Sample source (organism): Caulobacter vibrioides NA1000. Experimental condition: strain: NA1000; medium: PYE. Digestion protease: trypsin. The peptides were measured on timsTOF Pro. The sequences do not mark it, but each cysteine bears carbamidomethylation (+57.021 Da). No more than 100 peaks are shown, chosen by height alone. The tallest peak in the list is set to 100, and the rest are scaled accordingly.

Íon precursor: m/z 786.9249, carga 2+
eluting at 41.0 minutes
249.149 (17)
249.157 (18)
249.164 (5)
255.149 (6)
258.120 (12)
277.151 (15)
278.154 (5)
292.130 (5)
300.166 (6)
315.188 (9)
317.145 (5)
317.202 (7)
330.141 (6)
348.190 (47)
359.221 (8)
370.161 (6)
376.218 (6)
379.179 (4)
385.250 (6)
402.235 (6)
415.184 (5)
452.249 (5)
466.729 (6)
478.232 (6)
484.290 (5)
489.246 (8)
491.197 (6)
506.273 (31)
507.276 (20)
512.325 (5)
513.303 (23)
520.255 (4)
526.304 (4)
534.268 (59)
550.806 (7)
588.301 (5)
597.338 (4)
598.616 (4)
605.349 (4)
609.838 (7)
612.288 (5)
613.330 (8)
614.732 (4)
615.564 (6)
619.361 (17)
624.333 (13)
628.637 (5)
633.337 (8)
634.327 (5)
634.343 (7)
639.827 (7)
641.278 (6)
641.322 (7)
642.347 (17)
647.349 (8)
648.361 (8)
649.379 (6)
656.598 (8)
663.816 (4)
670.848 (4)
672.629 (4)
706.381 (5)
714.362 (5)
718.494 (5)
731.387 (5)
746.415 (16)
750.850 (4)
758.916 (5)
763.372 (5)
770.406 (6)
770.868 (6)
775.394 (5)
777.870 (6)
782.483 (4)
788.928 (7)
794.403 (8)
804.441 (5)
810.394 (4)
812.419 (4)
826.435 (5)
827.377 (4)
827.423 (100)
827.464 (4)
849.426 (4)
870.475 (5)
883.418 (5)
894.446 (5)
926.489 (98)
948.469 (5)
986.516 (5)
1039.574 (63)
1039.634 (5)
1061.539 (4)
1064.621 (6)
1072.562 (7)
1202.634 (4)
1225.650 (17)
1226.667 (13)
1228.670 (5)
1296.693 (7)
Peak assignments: 513.303 y5, 642.347 y6 +E, 770.406 y7 +Q, 827.423 y8 +G, 926.489 y9 +V, 1039.574 y10 +I, 1225.650 y11 +W, 613.330 y11(2+), 1296.693 y12 +A, 277.151 b2 +IY, 348.190 b3 +A, 534.268 b4 +W, 647.349 b5 +I, 746.415 b6 +V, 624.333 y6-H2O, 810.394 y8-NH3, 249.157 a2, 506.273 a4, 619.361 a5, 278.154 b2 M+1, 507.276 a4 M+1
Putative peptide: IYAWIVGQEPTPAK
Estimated confidence: 0.99
Other candidates: none found
Mods: none | Elemental formula: C75H113N17O20 | Calculated mass: 1571.8348 Da | Protein's organism: Caulobacter vibrioides | Observed mass: 1571.835 Da | Termini: one end was not made by the enzyme